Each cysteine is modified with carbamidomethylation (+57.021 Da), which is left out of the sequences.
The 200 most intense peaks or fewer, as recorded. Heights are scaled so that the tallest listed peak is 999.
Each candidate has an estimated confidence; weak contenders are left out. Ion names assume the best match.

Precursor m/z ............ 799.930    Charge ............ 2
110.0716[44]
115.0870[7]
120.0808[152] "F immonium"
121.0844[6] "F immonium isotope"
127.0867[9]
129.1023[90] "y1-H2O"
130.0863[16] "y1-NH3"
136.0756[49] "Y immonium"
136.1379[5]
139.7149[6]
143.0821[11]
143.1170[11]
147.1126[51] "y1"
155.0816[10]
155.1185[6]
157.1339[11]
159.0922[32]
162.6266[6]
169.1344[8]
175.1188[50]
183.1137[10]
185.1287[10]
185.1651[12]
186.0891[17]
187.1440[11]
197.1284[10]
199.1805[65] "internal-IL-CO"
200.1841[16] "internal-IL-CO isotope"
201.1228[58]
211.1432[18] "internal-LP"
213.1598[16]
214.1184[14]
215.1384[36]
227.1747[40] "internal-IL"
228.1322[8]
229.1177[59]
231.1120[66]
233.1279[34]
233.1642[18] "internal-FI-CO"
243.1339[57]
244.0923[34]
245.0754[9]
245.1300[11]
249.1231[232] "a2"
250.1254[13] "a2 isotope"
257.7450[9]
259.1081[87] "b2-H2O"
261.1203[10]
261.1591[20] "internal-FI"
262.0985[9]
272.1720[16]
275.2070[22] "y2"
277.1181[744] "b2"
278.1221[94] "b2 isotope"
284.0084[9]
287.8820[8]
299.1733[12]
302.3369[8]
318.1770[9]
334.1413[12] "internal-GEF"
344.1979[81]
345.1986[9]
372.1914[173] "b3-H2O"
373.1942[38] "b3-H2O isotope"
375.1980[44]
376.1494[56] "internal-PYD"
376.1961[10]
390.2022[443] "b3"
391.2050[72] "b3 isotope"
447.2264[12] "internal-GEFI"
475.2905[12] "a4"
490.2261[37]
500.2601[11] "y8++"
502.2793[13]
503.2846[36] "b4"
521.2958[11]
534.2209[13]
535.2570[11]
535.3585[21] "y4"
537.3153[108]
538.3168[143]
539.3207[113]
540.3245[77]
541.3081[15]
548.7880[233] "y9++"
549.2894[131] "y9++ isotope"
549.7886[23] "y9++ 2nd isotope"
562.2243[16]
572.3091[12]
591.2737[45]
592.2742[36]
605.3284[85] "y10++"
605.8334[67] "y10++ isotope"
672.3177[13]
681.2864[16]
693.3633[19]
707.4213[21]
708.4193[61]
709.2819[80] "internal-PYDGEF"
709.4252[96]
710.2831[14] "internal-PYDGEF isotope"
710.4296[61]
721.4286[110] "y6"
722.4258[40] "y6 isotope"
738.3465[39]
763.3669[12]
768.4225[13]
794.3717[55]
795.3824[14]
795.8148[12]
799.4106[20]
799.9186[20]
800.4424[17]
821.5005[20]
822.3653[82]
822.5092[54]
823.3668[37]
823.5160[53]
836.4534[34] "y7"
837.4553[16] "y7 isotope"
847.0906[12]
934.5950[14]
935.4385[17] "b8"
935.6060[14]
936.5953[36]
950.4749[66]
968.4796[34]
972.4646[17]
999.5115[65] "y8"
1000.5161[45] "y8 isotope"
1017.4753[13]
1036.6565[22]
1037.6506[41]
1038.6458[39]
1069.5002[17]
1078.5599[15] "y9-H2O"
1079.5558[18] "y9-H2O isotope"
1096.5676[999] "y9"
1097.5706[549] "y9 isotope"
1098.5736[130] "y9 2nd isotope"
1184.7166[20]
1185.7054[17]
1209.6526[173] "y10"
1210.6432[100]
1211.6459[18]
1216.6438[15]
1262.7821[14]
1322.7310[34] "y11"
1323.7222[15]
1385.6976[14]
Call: EFILPYDGEFIKK
Assignment confidence: 0.99
Modified residues: none
Elemental formula: C78H115N15O21
Calculated mass: 1597.8392 Da
From protein: DNA-directed RNA polymerase III subunit RPC5 (POLR3E, Q9NVU0)
Protein positions: 399-411
Species: Homo sapiens
Stretches of unproven order: E1-F2, F10-I11

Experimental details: Sample organism: Homo sapiens. For these spectra the fragmentation method was HCD.